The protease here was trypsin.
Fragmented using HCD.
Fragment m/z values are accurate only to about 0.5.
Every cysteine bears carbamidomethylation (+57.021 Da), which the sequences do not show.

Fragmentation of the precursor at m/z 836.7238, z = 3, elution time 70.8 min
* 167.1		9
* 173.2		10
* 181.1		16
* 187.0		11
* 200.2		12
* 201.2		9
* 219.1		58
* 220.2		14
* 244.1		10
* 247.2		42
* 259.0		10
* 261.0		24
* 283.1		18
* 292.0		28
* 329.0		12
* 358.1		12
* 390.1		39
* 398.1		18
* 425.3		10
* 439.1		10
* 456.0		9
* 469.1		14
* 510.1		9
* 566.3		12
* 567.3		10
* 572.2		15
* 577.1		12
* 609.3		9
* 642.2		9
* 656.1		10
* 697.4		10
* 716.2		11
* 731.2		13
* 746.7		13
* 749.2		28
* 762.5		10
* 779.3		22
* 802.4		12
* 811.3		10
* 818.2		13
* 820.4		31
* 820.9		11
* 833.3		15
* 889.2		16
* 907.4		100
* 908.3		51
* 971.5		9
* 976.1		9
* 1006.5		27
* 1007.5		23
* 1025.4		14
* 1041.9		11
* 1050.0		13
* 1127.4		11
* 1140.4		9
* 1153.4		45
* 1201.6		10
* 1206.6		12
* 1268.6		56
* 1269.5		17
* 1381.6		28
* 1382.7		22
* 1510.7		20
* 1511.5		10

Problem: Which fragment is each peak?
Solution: y3+ = 390.1, y7+ = 820.4, y8+ = 907.4, y9+ = 1006.5, y10+ = 1153.4, y10++ = 577.1, y11+ = 1268.6, y12+ = 1381.6, y13+ = 1510.7, y18++ = 1050.0, b2+ = 247.2, b5+ = 609.3, b9+ = 1127.4, y7-H2O+ = 802.4, a2+ = 219.1, y8+ isotope = 908.3, y11+ isotope = 1269.5, y12+ isotope = 1382.7

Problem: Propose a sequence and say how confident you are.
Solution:
- VFYQAEMEELDFVSATEESRK: 99%

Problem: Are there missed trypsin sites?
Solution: Cleavage did not occur after R20; the total is 1.

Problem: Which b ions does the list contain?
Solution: b2, b5 and b9.